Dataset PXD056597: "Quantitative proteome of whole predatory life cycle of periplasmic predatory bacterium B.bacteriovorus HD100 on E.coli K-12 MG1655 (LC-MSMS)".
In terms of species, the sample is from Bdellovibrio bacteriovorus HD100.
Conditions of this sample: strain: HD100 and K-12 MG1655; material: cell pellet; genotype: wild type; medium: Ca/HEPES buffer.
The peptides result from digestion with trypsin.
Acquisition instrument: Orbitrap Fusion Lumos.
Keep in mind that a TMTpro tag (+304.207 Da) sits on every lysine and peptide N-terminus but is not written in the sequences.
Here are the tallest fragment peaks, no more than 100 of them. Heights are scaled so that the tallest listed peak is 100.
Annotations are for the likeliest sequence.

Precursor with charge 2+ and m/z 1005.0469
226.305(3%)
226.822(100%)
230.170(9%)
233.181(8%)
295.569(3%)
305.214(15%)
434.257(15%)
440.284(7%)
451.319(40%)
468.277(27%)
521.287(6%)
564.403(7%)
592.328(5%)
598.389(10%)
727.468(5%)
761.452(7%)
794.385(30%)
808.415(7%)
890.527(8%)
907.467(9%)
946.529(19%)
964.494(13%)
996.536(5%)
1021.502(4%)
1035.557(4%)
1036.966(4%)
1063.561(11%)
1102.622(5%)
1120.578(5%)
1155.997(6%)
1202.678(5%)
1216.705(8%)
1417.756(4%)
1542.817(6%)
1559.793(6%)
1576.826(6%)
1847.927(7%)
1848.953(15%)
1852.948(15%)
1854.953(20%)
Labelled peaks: 451.319 [y1 +K] | 598.389 [y2 +F] | 761.452 [y3 +Y] | 946.529 [y6 +GGA] | 1102.622 [y8 +GV] | 1417.756 [y11 +SDL] | 434.257 [b1 +E] | 521.287 [b2 +S] | 592.328 [b3 +A] | 794.385 [b5 +SD] | 907.467 [b6 +L] | 964.494 [b7 +G] | 1063.561 [b8 +V] | 1120.578 [b9 +G] | 1035.557 [a8] | 996.536 [precursor-NH3++] | 305.214 [intact tag]
Rank 1: ESASDLGVGGAYFK [99%]
Theoretical neutral mass: 2008.0763 Da
Matched intensity: 41%
Bond coverage: 11 of 13
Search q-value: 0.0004
Protein: Uncharacterized protein (Bd2726, Q6MJP4)
Residues: 235-248
Species: Bdellovibrio bacteriovorus
Measured neutral mass: 2008.079 Da
Order not fixed by the main ion series: S4-D5, G10-A11